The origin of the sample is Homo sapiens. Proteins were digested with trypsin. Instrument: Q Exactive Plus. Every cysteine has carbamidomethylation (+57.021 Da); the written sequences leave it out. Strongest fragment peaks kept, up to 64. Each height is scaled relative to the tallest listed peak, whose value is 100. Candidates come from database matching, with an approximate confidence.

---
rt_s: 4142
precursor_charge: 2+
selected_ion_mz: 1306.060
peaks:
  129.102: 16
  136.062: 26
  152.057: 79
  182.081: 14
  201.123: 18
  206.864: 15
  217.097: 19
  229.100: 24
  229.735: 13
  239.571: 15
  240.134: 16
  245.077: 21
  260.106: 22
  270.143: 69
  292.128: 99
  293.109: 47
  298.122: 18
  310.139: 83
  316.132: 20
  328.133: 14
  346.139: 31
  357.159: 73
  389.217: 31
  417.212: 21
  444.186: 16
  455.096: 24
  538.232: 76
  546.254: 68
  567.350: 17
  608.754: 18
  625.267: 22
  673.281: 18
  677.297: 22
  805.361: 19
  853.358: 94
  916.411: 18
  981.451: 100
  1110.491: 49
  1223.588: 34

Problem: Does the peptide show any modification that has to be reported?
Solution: Yes, it bears phosphorylation on S3.

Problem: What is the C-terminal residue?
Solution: Y = tyrosine.

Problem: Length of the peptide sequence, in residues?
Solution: Length: 21 residues.

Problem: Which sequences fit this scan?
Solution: SLS[Phospho]FEMQQDELIEKPMSPMQY
Probability: 0.95
Competing matches: S[Phospho]LSFEMQQDELIEKPMSPMQY (0.05)
Positional isomers that this scan does not fully resolve.

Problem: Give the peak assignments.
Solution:
- y1, 182.081
- b2, 201.123
- internal-PM, 229.100
- internal-DE, 245.077
- internal-MQ, 260.106
- b3-H3PO4, 270.143
- y2-H2O, 292.128
- internal-PMS-H2O, 298.122
- y2, 310.139
- internal-PMS, 316.132
- internal-PMQ, 357.159
- b4-H3PO4, 417.212
- y4, 538.232
- b5-H3PO4, 546.254
- y5, 625.267
- b6-H3PO4, 677.297
- b7-H3PO4, 805.361
- y7, 853.358
- y8, 981.451
- y9, 1110.491
- y10, 1223.588

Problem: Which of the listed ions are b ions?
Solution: b2.

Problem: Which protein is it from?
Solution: Influenza virus NS1A-binding protein (IVNS1ABP, Q9Y6Y0), residues 336 to 356.

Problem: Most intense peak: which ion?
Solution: Ion: y8. m/z: 981.451. Corresponds to the last 8 residues (KPMSPMQY), charge 1+.

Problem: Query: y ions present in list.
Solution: y1, y2, y4, y5, y7, y8, y9 and y10.